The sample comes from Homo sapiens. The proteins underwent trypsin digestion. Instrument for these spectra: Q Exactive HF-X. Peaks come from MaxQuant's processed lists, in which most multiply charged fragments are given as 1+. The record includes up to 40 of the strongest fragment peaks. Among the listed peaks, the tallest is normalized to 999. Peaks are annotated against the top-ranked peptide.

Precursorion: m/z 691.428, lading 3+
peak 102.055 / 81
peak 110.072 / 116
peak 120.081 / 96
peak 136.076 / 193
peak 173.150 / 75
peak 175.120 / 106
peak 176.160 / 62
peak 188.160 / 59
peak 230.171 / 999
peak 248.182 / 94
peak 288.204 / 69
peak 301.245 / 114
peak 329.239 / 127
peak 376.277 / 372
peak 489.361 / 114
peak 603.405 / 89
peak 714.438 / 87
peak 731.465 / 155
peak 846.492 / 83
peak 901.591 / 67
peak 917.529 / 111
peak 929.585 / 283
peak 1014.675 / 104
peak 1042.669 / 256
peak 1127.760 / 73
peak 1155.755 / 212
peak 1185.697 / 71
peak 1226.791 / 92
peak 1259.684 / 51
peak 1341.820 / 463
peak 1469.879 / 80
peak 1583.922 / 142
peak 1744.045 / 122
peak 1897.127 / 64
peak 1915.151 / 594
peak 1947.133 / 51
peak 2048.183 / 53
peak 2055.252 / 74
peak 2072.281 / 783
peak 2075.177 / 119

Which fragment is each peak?
376.277 (y1) | 489.361 (y2) | 603.405 (y3) | 731.465 (y4) | 846.492 (y5) | 917.529 (y6) | 1744.045 (y12) | 329.239 (b1) | 929.585 (b5) | 1042.669 (b6) | 1155.755 (b7) | 1226.791 (b8) | 1341.820 (b9) | 1469.879 (b10) | 1583.922 (b11) | 714.438 (y4-NH3) | 301.245 (a1) | 901.591 (a5) | 1014.675 (a6) | 1127.760 (a7) | 2072.281 (precursor) | 102.055 (imm E) | 230.171 (intact tag)

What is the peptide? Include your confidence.
#1 [TMT6plex]-VGGK[TMT6plex]ELLADQNLK[TMT6plex] (confidence 0.99)